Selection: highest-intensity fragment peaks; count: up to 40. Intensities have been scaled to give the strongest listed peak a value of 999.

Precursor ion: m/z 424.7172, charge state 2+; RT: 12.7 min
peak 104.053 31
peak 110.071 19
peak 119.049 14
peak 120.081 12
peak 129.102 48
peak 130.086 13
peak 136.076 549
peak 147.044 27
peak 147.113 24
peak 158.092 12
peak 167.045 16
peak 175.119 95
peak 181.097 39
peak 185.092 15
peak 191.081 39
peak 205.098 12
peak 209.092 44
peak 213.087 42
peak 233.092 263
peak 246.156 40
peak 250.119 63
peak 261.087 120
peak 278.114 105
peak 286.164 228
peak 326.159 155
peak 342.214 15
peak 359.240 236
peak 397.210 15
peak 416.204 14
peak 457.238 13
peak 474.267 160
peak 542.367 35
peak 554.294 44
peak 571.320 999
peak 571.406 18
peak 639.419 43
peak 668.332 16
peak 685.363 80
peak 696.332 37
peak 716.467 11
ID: YNPDLAR
Probability correct: 99%
Chemical formula: C37H57N11O12; Matched intensity: 76%; Cleavages seen: 6 of 6; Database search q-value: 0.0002; Protein: Pyruvate flavodoxin/ferredoxin oxidoreductase domain protein (Amuc_0799, B2UQ98); Organism: Akkermansia muciniphila; Neutral mass: 847.420 Da; Residues the ladder does not order: none
Fragment annotation:
peak 104.053 31 (unknown)
peak 110.071 19 (unknown)
peak 119.049 14 (unknown)
peak 120.081 12 (unknown)
peak 129.102 48 (unknown)
peak 130.086 13 (unknown)
peak 136.076 549 (imm Y)
peak 147.044 27 (unknown)
peak 147.113 24 (unknown)
peak 158.092 12 (y1-NH3)
peak 167.045 16 (unknown)
peak 175.119 95 (y1)
peak 181.097 39 (unknown)
peak 185.092 15 (int. PD-CO)
peak 191.081 39 (unknown)
peak 205.098 12 (unknown)
peak 209.092 44 (unknown)
peak 213.087 42 (int. PD)
peak 233.092 263 (unknown)
peak 246.156 40 (y2)
peak 250.119 63 (a2)
peak 261.087 120 (b2-NH3)
peak 278.114 105 (b2)
peak 286.164 228 (y5++)
peak 326.159 155 (unknown)
peak 342.214 15 (y3-NH3)
peak 359.240 236 (y3)
peak 397.210 15 (int. PDLA)
peak 416.204 14 (precursor-NH3++)
peak 457.238 13 (y4-NH3)
peak 474.267 160 (y4)
peak 542.367 35 (unknown)
peak 554.294 44 (y5-NH3)
peak 571.320 999 (y5)
peak 571.406 18 (unknown)
peak 639.419 43 (unknown)
peak 668.332 16 (y6-NH3)
peak 685.363 80 (y6)
peak 696.332 37 (unknown)
peak 716.467 11 (unknown)

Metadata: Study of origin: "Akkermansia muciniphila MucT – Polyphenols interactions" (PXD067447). The biological source of the sample is Akkermansia muciniphila ATCC BAA-835. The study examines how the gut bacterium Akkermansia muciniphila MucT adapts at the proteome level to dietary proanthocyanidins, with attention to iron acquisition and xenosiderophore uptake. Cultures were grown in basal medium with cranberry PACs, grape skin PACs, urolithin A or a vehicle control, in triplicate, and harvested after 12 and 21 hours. The sample: strain: MucT (ATCC BAA-835); material: cells; medium: basal medium; treatment: vehicle control; time: 12 h. Enzymatic digestion was performed using trypsin. Instrument: Orbitrap Exploris 480, HCD.